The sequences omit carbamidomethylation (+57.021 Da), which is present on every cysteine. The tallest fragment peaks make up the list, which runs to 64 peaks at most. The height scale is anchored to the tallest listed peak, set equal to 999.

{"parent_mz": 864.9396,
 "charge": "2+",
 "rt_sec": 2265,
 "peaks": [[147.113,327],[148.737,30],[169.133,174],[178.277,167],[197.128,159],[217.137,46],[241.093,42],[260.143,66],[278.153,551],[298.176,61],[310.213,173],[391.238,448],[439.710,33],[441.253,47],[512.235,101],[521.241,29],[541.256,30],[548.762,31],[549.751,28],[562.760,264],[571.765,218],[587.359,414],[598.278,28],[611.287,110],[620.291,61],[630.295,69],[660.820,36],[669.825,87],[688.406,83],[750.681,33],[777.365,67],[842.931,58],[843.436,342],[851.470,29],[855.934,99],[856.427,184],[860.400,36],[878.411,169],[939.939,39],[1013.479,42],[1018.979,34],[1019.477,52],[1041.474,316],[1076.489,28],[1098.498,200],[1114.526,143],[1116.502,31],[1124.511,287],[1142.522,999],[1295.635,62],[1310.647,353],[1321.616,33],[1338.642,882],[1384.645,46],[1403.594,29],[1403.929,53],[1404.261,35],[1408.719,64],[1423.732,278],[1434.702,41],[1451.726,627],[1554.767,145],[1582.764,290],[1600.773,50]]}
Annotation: 147.113 = y1 | 169.133 = int. PV-28 | 197.128 = int. PV | 241.093 = b2-18 | 260.143 = y2-18 | 278.153 = y2 | 298.176 = int. TPV | 310.213 = int. PVL | 391.238 = y3 | 439.710 = b7^2+ | 441.253 = int. PVLM | 512.235 = b8-18^2+ | 521.241 = b8^2+ | 562.760 = b9-18^2+ | 571.765 = b9^2+ | 587.359 = y5 | 611.287 = b10-18^2+ | 620.291 = b10^2+ | 630.295 = b5 | 660.820 = b11-18^2+ | 669.825 = b11^2+ | 688.406 = y6 | 777.365 = b6 | 851.470 = y7 | 855.934 = precursor-18^2+ | 856.427 = precursor-17^2+ | 860.400 = b7-18 | 878.411 = b7 | 1013.479 = a8 | 1041.474 = b8 | 1114.526 = a9 | 1124.511 = b9-18 | 1142.522 = b9 | 1310.647 = a11 | 1321.616 = b11-17 | 1338.642 = b11 | 1423.732 = a12 | 1434.702 = b12-17 | 1451.726 = b12 | 1554.767 = a13 | 1582.764 = b13
Likeliest peptide: [Carbamyl]-SQSQRFTYTPVLMK
Confidence in the match: 90%
Also possible: -
Calculated monoisotopic mass: 1727.8665 Da; Error: -1.1 ppm; Matched intensity: 85%; Bonds covered: 9 of 13; Neutral mass: 1727.865 Da

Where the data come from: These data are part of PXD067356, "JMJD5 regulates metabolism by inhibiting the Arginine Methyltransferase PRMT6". The study's record names Homo sapiens and Mus musculus. Experimental condition: genotype: JMJD5 catalytically dead mutant. Digestion was done with trypsin. Precursors were fragmented using HCD; instrument: Orbitrap Fusion Lumos.